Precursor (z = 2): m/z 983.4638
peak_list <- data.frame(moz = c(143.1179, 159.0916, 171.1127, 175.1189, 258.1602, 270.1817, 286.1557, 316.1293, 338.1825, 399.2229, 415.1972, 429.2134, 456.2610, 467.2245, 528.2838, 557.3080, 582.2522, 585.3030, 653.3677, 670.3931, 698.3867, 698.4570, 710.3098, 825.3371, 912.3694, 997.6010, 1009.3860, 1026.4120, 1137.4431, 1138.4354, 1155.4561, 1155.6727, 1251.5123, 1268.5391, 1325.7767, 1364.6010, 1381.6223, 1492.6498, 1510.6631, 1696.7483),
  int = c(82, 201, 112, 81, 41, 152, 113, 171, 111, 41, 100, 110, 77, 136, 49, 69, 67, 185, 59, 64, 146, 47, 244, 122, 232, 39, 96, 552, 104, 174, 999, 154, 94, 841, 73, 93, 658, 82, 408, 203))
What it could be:
- GIVWELIENSDQDEYR (99%)
Mods: none; Elemental formula: C86H128N22O31; Monoisotopic mass: 1964.9116 Da; Explained intensity: 94%; Observed mass: 1964.913 Da
Peak annotations: 1155.4561 -> y9, 1268.5391 -> y10, 1381.6223 -> y11, 1026.4120 -> y8, 1510.6631 -> y12, 710.3098 -> y5, 912.3694 -> y7, 1696.7483 -> y13, 159.0916 -> immonium W, 585.3030 -> b5, 1138.4354 -> y9-NH3, 316.1293 -> int(WE), 270.1817 -> b3, 698.3867 -> b6, 467.2245 -> y3, 825.3371 -> y6, 286.1557 -> int(VW), 171.1127 -> b2, 338.1825 -> y2, 429.2134 -> int(WEL), 1137.4431 -> y9-H2O, 415.1972 -> int(VWE), 1009.3860 -> y8-NH3, 1251.5123 -> y10-NH3, 1364.6010 -> y11-NH3, 1492.6498 -> y12-H2O, 143.1179 -> a2, 175.1189 -> y1, 456.2610 -> b4, 557.3080 -> a5, 582.2522 -> y4, 670.3931 -> a6, 528.2838 -> int(IVWE), 258.1602 -> int(VW-CO)

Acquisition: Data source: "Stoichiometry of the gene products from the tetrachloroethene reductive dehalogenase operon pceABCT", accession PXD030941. The peptides result from digestion with trypsin. The peptides were measured on Orbitrap Exploris 480.